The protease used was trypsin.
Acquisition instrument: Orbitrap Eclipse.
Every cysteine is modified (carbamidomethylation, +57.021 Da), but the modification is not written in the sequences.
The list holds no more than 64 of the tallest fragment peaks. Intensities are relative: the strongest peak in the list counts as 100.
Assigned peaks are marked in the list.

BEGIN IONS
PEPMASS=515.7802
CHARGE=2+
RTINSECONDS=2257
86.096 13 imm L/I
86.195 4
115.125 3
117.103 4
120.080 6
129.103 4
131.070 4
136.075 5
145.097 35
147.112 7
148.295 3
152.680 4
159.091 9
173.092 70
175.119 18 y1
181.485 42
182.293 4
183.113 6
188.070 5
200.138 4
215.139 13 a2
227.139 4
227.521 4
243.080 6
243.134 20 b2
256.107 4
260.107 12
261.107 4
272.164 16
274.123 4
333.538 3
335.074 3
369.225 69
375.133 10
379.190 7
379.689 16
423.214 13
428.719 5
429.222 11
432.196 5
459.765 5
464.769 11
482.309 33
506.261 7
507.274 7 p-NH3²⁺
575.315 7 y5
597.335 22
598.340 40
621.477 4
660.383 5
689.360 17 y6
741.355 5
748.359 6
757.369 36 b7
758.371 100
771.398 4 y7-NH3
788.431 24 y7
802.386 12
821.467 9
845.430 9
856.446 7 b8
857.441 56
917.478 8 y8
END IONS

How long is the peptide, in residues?
The peptide has 9 residues.

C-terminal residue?
Arginine [R].

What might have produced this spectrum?
LEVNAETVR
Conf.: high, 99%
Likely also present: TAVCDIPPR (2+, m/z 514.76): 173.092 is b2; 272.164 is b3; 369.225 is y3; 482.309 is y4; 597.335 is y5